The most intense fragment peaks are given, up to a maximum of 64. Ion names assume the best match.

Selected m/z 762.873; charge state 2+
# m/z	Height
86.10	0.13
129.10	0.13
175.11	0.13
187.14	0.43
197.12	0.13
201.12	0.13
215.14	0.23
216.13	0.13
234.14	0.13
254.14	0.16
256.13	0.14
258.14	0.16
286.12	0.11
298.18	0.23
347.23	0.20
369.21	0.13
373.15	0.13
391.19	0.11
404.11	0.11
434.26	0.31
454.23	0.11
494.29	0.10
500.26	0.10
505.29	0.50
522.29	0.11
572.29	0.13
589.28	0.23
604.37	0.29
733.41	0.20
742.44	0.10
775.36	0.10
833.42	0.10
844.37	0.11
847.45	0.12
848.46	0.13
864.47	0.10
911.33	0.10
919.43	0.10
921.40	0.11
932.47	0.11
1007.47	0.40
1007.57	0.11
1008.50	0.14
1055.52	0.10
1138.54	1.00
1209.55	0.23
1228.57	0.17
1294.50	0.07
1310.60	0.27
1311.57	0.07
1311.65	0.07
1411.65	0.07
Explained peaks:
y2 +SK 234.14
y3 +L 347.23
y4 +S 434.26
y5 +A 505.29
y6 +V 604.37
y7 +E 733.41
y8 +N 847.45
y9 +C[Carbamidomethyl] 1007.47
y10 +M 1138.54
y11 +A 1209.55
y12 +T 1310.60
y13 +T 1411.65
b2 +LT 215.14
y1-18 129.10
y2-18 216.13
b4-18 369.21
b5-18 500.26
a2 187.14
int. VAS 258.14
imm. L/I 86.10
Top hit: LTTAMC[Carbamidomethyl]NEVASLSK [99%]
Mods: carbamidomethylation on C6
Molecular formula: C62H109N17O23S2
Explained intensity: 58%
Bond coverage: 12 of 13
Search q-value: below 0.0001
Protein: Protein NOXP20 (FAM114A1, Q8IWE2)
Protein's organism: Homo sapiens
Measured neutral mass: 1523.731 Da

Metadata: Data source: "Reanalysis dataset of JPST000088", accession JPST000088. Source species: Homo sapiens. Protein digestion was performed with trypsin. MS used: TripleTOF 5600.